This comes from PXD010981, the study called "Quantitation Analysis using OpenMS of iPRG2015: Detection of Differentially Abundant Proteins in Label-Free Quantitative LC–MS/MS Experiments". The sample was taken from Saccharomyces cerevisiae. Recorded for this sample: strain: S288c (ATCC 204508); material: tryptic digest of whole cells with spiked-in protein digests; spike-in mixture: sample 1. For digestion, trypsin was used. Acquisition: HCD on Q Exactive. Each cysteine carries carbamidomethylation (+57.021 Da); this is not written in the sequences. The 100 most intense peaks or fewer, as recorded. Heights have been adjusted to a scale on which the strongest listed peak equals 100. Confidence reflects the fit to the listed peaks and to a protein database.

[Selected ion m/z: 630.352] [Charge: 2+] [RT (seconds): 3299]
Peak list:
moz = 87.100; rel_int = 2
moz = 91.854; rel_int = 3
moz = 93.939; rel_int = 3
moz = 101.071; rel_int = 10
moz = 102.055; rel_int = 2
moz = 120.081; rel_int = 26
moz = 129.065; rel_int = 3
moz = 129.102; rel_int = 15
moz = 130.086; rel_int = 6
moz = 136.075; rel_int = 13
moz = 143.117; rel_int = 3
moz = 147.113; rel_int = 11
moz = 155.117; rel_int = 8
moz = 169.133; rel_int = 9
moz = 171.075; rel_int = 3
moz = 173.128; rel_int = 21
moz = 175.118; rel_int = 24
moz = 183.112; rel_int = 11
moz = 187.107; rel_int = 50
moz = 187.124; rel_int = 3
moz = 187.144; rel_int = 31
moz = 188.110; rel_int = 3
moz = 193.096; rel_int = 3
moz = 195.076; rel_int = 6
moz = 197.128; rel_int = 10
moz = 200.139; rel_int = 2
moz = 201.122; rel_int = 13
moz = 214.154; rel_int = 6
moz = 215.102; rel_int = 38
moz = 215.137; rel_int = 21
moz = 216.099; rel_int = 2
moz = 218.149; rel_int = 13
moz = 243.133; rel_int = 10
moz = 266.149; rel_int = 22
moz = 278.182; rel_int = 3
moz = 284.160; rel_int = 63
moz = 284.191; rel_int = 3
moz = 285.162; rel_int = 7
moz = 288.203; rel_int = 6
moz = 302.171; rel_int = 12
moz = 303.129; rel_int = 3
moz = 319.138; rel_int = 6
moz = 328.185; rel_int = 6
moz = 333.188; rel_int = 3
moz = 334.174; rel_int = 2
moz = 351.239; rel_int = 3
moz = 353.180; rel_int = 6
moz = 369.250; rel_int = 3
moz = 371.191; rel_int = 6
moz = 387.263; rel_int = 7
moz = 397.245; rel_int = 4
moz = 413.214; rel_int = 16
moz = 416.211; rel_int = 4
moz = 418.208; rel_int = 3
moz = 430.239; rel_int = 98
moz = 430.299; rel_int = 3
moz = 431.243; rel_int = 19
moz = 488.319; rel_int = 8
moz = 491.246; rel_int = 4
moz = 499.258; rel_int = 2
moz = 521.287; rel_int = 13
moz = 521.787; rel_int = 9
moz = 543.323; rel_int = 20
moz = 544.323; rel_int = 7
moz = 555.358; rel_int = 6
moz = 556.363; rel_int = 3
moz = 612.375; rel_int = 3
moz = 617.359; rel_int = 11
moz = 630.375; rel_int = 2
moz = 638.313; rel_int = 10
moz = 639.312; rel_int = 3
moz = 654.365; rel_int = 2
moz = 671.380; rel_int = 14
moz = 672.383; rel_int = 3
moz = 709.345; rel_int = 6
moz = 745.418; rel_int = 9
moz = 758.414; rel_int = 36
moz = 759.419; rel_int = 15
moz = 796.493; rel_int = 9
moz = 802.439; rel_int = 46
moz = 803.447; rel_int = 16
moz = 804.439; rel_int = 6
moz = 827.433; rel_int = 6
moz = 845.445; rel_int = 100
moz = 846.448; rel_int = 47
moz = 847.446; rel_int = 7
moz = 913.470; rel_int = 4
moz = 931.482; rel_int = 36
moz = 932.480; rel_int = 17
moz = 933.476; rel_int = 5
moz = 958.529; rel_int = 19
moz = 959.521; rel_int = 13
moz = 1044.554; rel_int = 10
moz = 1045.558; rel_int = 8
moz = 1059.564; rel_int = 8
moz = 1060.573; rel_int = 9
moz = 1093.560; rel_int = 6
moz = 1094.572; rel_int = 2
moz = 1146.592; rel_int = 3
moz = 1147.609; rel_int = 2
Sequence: LSTISSQIPGTR (99%)
Theoretical neutral mass: 1258.6881 Da
Intensity explained: 53%
Bond coverage: 9 of 11
From protein: Mitochondrial-processing peptidase subunit beta (MAS1, P10507)
Neutral mass: 1258.689 Da
Stretches of unproven order: L1-S2, G10-T11
Ions assigned: 101.071 is imm Q, 173.128 is a2, 175.118 is y1, 183.112 is b2-H2O, 187.144 is int. TI-CO, 197.128 is int. TI-H2O, 201.122 is b2, 215.137 is int. TI, 216.099 is int. SQ, 284.160 is b3-H2O, 285.162 is b3-H2O isotope, 302.171 is b3, 303.129 is int. SSQ, 333.188 is y3, 397.245 is b4-H2O, 413.214 is y4-NH3, 416.211 is int. ISSQ, 430.239 is y4, 431.243 is y4 isotope, 521.287 is y10-H2O(2+), 521.787 is y10-H2O(2+) isotope, 543.323 is y5, 544.323 is y5 isotope, 671.380 is y6, 672.383 is y6 isotope, 758.414 is y7, 759.419 is y7 isotope, 827.433 is y8-H2O, 845.445 is y8, 846.448 is y8 isotope, 847.446 is y8 2nd isotope, 958.529 is y9